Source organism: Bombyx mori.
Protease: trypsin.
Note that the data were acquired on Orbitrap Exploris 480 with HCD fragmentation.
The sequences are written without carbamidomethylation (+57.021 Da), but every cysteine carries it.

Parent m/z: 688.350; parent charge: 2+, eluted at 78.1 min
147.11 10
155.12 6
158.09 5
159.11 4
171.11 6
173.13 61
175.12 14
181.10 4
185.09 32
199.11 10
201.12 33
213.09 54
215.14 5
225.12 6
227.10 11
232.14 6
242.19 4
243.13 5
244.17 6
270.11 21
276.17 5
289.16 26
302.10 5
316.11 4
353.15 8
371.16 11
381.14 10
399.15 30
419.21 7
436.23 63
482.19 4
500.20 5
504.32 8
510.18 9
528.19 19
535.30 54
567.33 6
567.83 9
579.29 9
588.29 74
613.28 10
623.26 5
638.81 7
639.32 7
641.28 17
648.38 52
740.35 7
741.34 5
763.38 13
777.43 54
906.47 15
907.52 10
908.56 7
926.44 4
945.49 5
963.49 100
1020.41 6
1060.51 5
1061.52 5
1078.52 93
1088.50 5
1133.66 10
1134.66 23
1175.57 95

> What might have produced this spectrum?
VTPDGEELVFGGR, 99%

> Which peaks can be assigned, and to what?
m/z 175.12: y1
m/z 232.14: y2
m/z 289.16: y3
m/z 436.23: y4
m/z 535.30: y5
m/z 648.38: y6
m/z 777.43: y7
m/z 906.47: y8
m/z 963.49: y9
m/z 1078.52: y10
m/z 1175.57: y11
m/z 588.29: y11++
m/z 638.81: y12++
m/z 201.12: b2
m/z 158.09: y1-NH3
m/z 419.21: y4-NH3
m/z 945.49: y9-H2O
m/z 1060.51: y10-H2O
m/z 579.29: y11-H2O++
m/z 173.13: a2
m/z 171.11: TP-CO internal
m/z 181.10: TP-H2O internal
m/z 185.09: PD-CO internal
m/z 199.11: TP internal
m/z 213.09: PD internal
m/z 215.14: EL-CO internal
m/z 225.12: EL-H2O internal
m/z 243.13: EL internal
m/z 270.11: PDG internal
m/z 302.10: DGE internal
m/z 316.11: GEE internal
m/z 371.16: TPDG internal
m/z 399.15: PDGE internal
m/z 528.19: PDGEE internal
m/z 641.28: PDGEEL internal
m/z 1061.52: y10-H2O M+1

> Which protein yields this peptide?
Hemolymph protein 14 (HP14, I3WAD0), residues 400 to 412.

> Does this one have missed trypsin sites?
No missed sites.

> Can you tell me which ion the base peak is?
The ion y9 accounts for m/z 963.49: the last 9 residues (GEELVFGGR), charge 1+.